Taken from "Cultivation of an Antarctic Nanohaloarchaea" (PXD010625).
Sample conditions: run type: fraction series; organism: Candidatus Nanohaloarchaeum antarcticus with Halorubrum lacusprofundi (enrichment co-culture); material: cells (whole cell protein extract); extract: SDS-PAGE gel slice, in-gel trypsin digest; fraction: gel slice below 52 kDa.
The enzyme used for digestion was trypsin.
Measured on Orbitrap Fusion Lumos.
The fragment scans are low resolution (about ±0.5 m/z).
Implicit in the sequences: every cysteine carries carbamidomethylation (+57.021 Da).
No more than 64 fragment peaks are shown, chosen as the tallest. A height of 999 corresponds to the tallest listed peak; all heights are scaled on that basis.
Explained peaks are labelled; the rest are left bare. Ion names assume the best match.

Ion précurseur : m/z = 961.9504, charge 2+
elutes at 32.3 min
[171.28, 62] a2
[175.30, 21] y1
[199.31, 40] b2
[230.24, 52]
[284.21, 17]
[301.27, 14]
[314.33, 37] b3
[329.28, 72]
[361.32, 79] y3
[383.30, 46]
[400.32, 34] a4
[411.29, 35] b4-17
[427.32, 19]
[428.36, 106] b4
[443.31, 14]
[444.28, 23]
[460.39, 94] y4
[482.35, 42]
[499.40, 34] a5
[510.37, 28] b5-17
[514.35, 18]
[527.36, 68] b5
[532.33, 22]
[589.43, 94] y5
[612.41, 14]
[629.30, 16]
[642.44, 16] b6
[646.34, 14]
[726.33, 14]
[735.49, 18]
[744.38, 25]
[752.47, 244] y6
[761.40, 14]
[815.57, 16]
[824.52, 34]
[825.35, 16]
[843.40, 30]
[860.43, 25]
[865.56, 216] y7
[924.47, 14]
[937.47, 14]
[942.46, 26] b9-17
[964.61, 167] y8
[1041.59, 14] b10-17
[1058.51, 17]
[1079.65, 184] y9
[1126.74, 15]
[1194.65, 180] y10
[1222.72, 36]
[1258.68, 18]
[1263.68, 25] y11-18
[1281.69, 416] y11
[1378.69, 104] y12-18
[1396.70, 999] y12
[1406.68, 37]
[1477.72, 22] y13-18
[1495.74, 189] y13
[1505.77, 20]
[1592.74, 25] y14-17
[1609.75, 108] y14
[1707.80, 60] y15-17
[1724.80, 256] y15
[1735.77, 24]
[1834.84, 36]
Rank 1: VVDNVDSDDVIYEVGER - 99%
Modified residues: none; Molecular formula: C81H127N21O33; Monoisotopic mass: 1921.8905 Da; Matched intensity: 83%; Cleavages seen: 14 of 16